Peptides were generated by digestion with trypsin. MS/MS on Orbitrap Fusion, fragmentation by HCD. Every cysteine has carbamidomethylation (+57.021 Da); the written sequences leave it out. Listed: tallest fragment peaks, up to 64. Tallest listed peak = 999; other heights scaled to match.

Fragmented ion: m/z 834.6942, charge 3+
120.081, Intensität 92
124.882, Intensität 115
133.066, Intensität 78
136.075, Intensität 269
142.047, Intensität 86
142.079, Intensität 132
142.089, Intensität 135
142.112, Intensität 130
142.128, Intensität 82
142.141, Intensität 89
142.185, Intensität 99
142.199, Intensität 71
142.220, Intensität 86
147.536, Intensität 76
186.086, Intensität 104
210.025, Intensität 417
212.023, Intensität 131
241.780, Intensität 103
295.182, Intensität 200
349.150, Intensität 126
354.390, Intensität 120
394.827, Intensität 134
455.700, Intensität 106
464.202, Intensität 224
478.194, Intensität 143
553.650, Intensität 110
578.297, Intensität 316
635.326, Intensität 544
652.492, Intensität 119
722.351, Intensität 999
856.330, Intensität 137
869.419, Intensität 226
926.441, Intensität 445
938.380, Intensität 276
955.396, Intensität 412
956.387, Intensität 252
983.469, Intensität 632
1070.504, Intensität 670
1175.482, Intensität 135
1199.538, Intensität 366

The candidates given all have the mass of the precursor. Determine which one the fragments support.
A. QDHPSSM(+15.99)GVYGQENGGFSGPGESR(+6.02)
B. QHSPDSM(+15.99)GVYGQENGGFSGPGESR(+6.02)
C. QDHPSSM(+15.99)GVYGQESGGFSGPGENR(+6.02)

C. How many b and y ions does each candidate match? 6 for A, 6 for B and 13 for C.

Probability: 90%
Also possible: QDH(+15.99)PSSMGVYGQESGGFSGPGENR(+6.02) 5%
Explained peaks (first sequence): 120.08 is imm(F), 136.08 is imm(Y), 186.09 is internal GQ, 295.18 is y(2), 349.15 is internal YGQ, 478.19 is b(9)^2, 578.30 is y(5), 635.33 is y(6), 722.35 is y(7), 856.33 is b(8), 869.42 is y(8), 926.44 is y(9), 938.38 is b(9)-NH3, 955.40 is b(9), 983.47 is y(10), 1070.50 is y(11), 1175.48 is b(11), 1199.54 is y(12)